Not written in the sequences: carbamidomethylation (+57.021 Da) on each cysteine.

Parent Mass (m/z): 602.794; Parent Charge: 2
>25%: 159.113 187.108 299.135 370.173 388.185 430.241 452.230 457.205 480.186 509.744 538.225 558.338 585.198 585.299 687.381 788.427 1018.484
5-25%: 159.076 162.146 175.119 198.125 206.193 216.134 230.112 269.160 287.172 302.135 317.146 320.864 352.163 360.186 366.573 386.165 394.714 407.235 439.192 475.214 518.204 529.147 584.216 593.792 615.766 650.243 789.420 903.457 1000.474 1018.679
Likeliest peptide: SVDDTEKPSAR (secure, 99%)
Elemental formula: C48H81N15O21
Bonds covered: 7 of 10
Peak annotations: y1+ = 175.119, y4+ = 430.241, y5+ = 558.338, y6+ = 687.381, y7+ = 788.427, y7++ = 394.714, y8+ = 903.457, y8++ = 452.230, y9+ = 1018.484, y9++ = 509.744, b2+ = 187.108, b3+ = 302.135, y9-H2O+ = 1000.474, a2+ = 159.113, precursor-H2O++ = 593.792, internal SA = 159.076

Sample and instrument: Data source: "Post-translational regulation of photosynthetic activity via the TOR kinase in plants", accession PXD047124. The sample analysed here came from Nicotiana benthamiana. Conditions of this sample: material: leaf; treatment: AZD-8055 (TOR inhibitor); dose: 10 µM. Proteins were proteolysed with trypsin. Acquisition details: instrument Q Exactive, fragmentation HCD.